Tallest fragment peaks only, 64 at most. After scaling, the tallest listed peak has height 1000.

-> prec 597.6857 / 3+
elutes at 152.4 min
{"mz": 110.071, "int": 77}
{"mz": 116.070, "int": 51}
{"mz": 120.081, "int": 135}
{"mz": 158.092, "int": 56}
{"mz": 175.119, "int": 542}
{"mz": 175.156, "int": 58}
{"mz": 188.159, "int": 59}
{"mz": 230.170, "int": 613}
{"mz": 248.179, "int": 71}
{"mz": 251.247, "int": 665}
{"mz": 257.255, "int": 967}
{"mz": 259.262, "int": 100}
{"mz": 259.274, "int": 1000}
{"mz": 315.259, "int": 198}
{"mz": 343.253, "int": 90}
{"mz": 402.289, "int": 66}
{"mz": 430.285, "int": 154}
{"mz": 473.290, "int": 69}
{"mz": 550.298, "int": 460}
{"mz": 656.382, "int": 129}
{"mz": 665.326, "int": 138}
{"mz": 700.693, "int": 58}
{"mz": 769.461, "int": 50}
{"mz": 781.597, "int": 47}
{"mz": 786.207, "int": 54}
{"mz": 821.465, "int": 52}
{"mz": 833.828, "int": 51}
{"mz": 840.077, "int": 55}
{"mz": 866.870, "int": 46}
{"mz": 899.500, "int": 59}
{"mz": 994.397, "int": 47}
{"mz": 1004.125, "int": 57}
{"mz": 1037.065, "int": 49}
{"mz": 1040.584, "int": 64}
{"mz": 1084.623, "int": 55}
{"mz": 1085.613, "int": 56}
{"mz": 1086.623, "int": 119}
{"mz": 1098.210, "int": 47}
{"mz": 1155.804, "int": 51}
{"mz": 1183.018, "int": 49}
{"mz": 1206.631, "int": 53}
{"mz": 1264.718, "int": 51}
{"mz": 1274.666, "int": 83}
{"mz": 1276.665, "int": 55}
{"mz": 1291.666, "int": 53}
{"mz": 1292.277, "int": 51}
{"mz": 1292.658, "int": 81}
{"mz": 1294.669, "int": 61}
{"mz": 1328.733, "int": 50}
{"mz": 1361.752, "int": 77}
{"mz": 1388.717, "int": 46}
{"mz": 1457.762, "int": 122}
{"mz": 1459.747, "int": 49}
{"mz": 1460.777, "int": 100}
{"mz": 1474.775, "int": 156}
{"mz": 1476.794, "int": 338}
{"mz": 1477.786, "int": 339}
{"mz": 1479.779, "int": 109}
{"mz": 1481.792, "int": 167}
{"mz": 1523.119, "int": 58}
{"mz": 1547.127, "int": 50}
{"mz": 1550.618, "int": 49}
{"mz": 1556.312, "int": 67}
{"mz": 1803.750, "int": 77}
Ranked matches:
#1 [TMT6plex]-LSPELK[TMT6plex]DFLDR, very high
Mods: a TMT 6/10/11-plex tag on the N-terminus and a TMT 6/10/11-plex tag on K6
Share of listed intensity explained: 30%
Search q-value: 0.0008
Organism: Mytilus galloprovincialis
Neutral mass: 1790.035 Da
Order not shown by the fragments: F8-D10
Ions assigned: y1 (175.12), y4 (550.30), y5 (665.33), y8 (1264.72), y9 (1361.75), b1 (343.25), b2 (430.29), b4 (656.38), b5 (769.46), y1-17 (158.09), a1 (315.26), a2 (402.29), F immonium (120.08), cleaved tag (230.17)

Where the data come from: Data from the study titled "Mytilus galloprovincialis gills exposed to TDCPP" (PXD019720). The material is from Mytilus galloprovincialis. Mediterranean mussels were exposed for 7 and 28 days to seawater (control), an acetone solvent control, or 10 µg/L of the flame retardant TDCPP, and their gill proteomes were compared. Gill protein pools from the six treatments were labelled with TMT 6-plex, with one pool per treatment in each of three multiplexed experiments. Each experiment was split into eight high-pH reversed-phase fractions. Sample conditions: run type: fraction series; material: gills; mixed conditions: control, solvent control (acetone) and TDCPP 10 µg/L at 7 and 28 days; extract: high pH reversed-phase peptide fraction; fraction: fraction 6. Proteins were proteolysed with trypsin. Source instrument: LTQ Orbitrap Elite.